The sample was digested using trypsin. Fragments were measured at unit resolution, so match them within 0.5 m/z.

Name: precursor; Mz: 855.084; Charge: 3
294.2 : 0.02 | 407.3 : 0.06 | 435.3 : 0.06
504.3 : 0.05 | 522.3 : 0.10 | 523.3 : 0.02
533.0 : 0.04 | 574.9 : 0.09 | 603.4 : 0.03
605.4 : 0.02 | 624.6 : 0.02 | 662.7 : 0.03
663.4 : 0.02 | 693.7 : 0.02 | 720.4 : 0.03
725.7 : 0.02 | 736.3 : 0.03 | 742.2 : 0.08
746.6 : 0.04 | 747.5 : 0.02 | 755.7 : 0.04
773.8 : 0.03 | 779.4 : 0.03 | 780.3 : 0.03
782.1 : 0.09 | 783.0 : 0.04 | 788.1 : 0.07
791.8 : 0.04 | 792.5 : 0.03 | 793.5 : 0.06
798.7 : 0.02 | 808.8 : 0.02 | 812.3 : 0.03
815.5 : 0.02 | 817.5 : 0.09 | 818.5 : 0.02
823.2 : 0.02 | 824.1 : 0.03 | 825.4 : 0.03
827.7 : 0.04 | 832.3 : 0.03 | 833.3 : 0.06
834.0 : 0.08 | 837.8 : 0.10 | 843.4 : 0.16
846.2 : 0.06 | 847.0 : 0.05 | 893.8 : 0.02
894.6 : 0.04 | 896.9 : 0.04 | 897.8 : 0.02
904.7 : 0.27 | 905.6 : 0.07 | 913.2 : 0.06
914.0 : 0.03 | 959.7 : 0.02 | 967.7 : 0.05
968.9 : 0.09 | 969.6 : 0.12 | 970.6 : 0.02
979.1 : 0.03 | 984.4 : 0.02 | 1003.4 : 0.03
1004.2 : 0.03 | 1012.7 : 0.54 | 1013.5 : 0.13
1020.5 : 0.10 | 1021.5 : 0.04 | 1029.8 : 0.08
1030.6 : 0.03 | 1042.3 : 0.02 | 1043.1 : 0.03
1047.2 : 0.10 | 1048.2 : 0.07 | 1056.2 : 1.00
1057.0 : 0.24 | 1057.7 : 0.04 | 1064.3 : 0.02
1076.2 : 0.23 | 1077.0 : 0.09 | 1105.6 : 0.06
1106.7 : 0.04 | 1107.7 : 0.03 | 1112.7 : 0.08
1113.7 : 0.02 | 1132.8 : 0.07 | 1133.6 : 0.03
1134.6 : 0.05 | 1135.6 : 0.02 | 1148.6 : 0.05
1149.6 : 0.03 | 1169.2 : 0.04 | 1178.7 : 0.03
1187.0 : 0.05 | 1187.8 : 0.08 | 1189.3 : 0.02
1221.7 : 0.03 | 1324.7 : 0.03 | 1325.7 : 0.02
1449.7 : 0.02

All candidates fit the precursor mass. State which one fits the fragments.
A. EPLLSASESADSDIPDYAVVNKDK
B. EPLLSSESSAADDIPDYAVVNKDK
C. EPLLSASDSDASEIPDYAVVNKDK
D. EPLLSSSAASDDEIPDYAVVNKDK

Option B, EPLLSSESSAADDIPDYAVVNKDK.

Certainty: 0.99
Fragment annotation:
- b4-H2O, 435.3
- y4, 504.3
- b5-H2O, 522.3
- b5-H2O isotope, 523.3
- y10^2+, 574.9
- y5, 603.4
- y14^2+, 782.1
- y15^2+, 817.5
- b8-H2O, 825.4
- b8, 843.4
- y17^2+, 904.7
- y18^2+, 968.9
- y19^2+, 1012.7
- y20-H2O^2+, 1047.2
- y20^2+, 1056.2
- y21^2+, 1112.7
- y10, 1148.6
- y10 isotope, 1149.6
- y22^2+, 1169.2